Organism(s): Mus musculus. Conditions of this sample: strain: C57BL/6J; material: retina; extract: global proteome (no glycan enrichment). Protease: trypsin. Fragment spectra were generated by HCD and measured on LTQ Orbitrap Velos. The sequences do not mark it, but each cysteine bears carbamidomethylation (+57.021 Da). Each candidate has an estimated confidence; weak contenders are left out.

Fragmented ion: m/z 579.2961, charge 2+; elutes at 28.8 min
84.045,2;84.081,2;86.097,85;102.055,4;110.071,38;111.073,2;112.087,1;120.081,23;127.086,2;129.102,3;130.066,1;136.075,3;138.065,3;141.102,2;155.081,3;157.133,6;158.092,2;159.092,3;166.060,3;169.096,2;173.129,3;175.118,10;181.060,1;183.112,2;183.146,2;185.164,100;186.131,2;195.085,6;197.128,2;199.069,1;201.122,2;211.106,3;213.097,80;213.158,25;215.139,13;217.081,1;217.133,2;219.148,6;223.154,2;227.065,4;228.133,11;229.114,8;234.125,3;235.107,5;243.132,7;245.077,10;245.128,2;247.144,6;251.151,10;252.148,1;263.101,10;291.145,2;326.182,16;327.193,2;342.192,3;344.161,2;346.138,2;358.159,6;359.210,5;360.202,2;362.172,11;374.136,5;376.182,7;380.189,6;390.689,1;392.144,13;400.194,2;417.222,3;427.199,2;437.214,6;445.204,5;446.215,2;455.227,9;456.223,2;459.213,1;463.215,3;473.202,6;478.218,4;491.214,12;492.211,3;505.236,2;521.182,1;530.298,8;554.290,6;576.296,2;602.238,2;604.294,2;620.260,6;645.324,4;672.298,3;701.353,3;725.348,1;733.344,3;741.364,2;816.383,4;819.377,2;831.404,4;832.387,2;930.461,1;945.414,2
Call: VLEDFVEIHG
Match probability: 99%
Mods: none
Chemical formula: C53H80N12O17
Precursor error: +1.0 ppm
Explained intensity: 71%
Bonds covered: 7 of 9
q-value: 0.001
Taxon: Mus musculus
Precursor neutral mass: 1156.578 Da
Order not shown by the fragments: V1-L2, H9-G10
Fragment ions: 213.097 (y2) | 326.182 (y3) | 455.227 (y4) | 554.290 (y5) | 701.353 (y6) | 816.383 (y7) | 945.414 (y8) | 213.158 (b2) | 604.294 (b5) | 195.085 (y2-H2O) | 437.214 (y4-H2O) | 185.164 (a2) | 576.296 (a5) | 215.139 (int(LE-CO)) | 217.081 (int(ED-CO)) | 219.148 (int(FV-CO)) | 227.065 (int(ED-H2O)) | 235.107 (int(DF-CO)) | 243.132 (int(LE)) | 245.077 (int(ED)) | 247.144 (int(FV)) | 263.101 (int(DF)) | 358.159 (int(LED)) | 376.182 (int(FVE)) | 380.189 (int(EIH)) | 392.144 (int(EDF)) | 491.214 (int(EDFV)) | 84.045 (immonium E-H2O) | 86.097 (immonium L/I) | 102.055 (immonium E) | 110.071 (immonium H) | 120.081 (immonium F) | 111.073 (immonium H isotope)